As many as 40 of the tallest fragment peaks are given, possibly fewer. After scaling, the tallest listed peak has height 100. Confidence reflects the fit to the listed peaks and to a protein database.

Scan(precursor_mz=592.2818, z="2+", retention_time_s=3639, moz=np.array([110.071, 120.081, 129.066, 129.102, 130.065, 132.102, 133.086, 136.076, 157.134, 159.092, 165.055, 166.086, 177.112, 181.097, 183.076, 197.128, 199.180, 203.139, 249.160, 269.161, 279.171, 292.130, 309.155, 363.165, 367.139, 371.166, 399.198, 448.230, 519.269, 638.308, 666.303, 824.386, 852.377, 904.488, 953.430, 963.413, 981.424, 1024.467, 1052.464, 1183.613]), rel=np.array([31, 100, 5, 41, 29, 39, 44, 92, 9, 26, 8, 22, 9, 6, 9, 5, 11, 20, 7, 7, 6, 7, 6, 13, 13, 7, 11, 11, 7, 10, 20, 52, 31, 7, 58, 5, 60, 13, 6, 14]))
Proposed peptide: YQRMSWEAL (99%)
Error: -0.1 ppm | Cleavages seen: 6 of 8 | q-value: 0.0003 | From protein: Pre-mRNA-splicing factor CWC22 homolog (CWC22, Q9HCG8) | Position in protein: 154-162 | Species: Homo sapiens | Measured neutral mass: 1182.549 Da
Marked peaks: y1 at 132.102 | y2 at 203.139 | b2 at 292.130 | b3 at 448.230 | b5 at 666.303 | b6 at 852.377 | b7 at 981.424 | b8 at 1052.464 | b7-H2O at 963.413 | a5 at 638.308 | a6 at 824.386 | a7 at 953.430 | a8 at 1024.467 | Imm-Y at 136.076 | Imm-W at 159.092

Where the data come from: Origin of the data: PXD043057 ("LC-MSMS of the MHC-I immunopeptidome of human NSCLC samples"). Source organism: Homo sapiens. Recorded for this sample: material: lung tumor tissue; clinical group: non-small cell lung carcinoma; extract: MHC class I immunoprecipitation (W6/32), eluted peptides. A protease was not used on the sample before the peptides were measured. The mass spectrometer was orbitrap.